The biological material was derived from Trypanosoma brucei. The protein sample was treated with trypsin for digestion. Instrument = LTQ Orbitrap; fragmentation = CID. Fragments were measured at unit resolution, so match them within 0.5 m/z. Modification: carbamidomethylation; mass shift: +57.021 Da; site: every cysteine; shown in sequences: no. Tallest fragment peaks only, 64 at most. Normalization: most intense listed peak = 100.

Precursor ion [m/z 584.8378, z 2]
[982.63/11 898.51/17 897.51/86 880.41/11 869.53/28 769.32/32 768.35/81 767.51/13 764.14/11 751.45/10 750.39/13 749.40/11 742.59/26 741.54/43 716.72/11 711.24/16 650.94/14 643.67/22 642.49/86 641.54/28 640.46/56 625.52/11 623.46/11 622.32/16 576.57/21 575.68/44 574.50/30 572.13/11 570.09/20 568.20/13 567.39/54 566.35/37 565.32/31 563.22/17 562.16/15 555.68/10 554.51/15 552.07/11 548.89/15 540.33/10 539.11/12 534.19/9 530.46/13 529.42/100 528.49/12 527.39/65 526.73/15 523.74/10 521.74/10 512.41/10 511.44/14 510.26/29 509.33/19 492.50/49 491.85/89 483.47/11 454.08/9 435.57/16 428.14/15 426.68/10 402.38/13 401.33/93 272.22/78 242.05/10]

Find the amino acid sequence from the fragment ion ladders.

With m/z 584.8378 and charge 2+, the precursor has a neutral mass of 1167.661 Da.

y ions read from the C-terminal end; the starting point is water plus a proton (19.018):
y? 401.33: +382.31 = an unassigned stretch
y? 529.42: +128.09 = K/Q
y? 642.49: +113.07 = L/I
y? 741.54: +99.05 = V
y? 869.53: +127.99 = K/Q
y? 982.63: +113.10 = L/I
Interval from the last y ion to the full peptide (MH+): 186.04 = a gap that may be W, or A + D, or E + G, or S + V (this step gives no order)

The b ions, taken from the N-terminus, build up from a proton (1.007):
b? 428.14: +427.13 = an unassigned stretch
b? 527.39: +99.25 = V
b? 640.46: +113.07 = L/I
b? 768.35: +127.89 = K/Q
b? 897.51: +129.16 = E
Taking water and the last b ion from MH+ leaves 253.15 = a gap that may be P + R (this step gives no order)

From these steps alone: [gap 186.04]L(K/Q)VL(K/Q)E[gap 253.15]. Mass does not tell L from I, so L stands for either.

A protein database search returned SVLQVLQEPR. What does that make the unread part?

The gap of 186.04 is SV, calculated 186.100.
The gap of 253.15 is PR, calculated 253.154.
Peptide mass: 1167.661 Da (calculated).

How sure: almost certain, 99%
Fragment matches: y4 = 529.42 | y3 = 401.33 | y8 2+ = 491.85 | b8 = 897.51 | y5 = 642.49 | b7 = 768.35 | y2 or a3 = 272.22 | b5 = 527.39 | b6 = 640.46 | p-H2O 2+ = 575.68 | y6 = 741.54 | b7 isotope = 769.32 | b5-NH3 = 510.26 | y7 = 869.53 | b6 isotope = 641.54 | y6 isotope = 742.59 | y5 isotope = 643.67 | b5-H2O = 509.33 | b8 isotope = 898.51 | y7 2+ = 435.57 | b4 = 428.14 | y3 isotope = 402.38 | y4 isotope = 530.46 | b5 isotope = 528.49 | y8 = 982.63